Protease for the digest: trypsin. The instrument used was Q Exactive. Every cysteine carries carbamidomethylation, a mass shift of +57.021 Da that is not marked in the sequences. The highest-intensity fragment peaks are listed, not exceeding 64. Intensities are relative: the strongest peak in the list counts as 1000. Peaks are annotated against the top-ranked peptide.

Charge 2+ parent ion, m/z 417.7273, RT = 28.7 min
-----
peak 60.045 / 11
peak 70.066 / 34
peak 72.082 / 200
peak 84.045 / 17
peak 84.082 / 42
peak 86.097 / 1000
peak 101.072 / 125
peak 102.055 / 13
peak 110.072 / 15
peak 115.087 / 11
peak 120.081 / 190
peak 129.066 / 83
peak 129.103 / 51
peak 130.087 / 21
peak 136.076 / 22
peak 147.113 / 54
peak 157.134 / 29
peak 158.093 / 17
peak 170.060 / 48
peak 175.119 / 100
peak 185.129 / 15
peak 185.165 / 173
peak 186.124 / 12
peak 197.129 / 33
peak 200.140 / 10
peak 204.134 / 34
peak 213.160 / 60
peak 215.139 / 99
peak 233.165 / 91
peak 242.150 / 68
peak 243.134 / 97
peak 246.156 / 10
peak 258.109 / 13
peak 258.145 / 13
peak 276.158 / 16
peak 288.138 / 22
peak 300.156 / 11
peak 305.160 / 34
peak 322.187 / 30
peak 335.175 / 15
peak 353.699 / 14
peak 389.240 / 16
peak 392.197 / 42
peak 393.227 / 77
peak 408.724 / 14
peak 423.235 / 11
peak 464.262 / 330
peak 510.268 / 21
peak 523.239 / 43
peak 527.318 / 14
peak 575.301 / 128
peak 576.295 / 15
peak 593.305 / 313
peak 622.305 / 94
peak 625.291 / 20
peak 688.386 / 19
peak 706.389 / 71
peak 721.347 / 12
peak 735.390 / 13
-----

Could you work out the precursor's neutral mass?
Neutral mass: 833.440 Da; formula: (m/z − 1.00728) × 2.

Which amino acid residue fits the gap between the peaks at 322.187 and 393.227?
The gap amounts to 71.040; the matching residue is alanine (A) at residue mass 71.037.

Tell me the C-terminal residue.
R, that is, arginine.

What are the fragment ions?
86.097: Imm-L/I
464.262: y4
593.305: y5
120.081: Imm-F
101.072: a2
175.119: y1
215.139: internal LE-CO
243.134: internal LE
129.066: b2
393.227: y3
706.389: y6
242.150: b3
305.160: y2-NH3
322.187: y2
157.134: internal AL-CO
84.045: Imm-E-H2O
158.093: y1-NH3
185.129: internal AL
353.699: y6++
408.724: precursor-H2O++
102.055: Imm-E

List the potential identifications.
GALEAAFR [0.99]
Looks chimeric with: VIVMGMGK [z=2] - y1 147.113, y2 204.134, b2 213.160, y3 335.175, y4 392.197, y5 523.239, y6 622.305, y7 735.390